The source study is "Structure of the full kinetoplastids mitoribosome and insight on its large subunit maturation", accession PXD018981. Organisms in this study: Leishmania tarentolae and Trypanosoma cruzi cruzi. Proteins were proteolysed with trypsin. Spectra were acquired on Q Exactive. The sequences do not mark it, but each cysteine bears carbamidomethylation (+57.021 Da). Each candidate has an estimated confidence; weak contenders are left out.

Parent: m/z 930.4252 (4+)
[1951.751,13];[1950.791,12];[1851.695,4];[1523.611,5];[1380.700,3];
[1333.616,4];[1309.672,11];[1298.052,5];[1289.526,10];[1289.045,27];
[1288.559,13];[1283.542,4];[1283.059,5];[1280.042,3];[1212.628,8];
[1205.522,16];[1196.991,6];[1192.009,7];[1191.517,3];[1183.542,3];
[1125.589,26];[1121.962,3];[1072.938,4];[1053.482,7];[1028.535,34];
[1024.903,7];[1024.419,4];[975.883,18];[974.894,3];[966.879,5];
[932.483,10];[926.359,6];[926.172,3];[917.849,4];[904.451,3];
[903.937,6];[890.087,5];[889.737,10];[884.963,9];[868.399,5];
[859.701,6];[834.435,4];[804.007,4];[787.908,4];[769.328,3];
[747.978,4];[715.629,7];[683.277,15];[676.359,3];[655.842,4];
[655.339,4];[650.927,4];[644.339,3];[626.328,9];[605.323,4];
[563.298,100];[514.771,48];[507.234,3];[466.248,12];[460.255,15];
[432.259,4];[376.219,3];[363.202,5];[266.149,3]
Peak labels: 376.219 -> y4 | 605.323 -> y7 +SAA | 676.359 -> y8 +A | 834.435 -> y10 +SA | 466.248 -> y11^2 +P | 1028.535 -> y12 +P | 514.771 -> y12^2 | 1125.589 -> y13 +P | 563.298 -> y13^2 | 1212.628 -> y14 +S | 1309.672 -> y15 +P | 655.339 -> y15^2 | 1380.700 -> y16 +A | 787.908 -> y18^2 +PP | 884.963 -> y20^2 +PP | 1333.616 -> y28^2 | 507.234 -> b4 | 769.328 -> b6 +DF | 868.399 -> b7 +V | 1053.482 -> b9 +GQ | 1851.695 -> b16 | 926.359 -> b16^2 | 975.883 -> b17^2 +V | 1024.419 -> b18^2 +P | 1072.938 -> b19^2 +P | 1205.522 -> b22^2 +PPA | 917.849 -> b16-NH3^2 | 966.879 -> b17-H2O^2 | 1196.991 -> b22-NH3^2 | 1288.559 -> b24-H2O^2 | 1289.045 -> b24-NH3^2 | 926.172 -> precursor-NH3^4 | 266.149 -> PPA internal | 363.202 -> PPPA internal | 460.255 -> PPPPA internal | 655.842 -> y15^2 iso1
Top candidate: FAKCDFVGQPGFNDDDVPPPPAPSPPPSAASAAASAK with a calcium ion in place of two protons (+37.947 Da); the site is not settled (strong, 90%)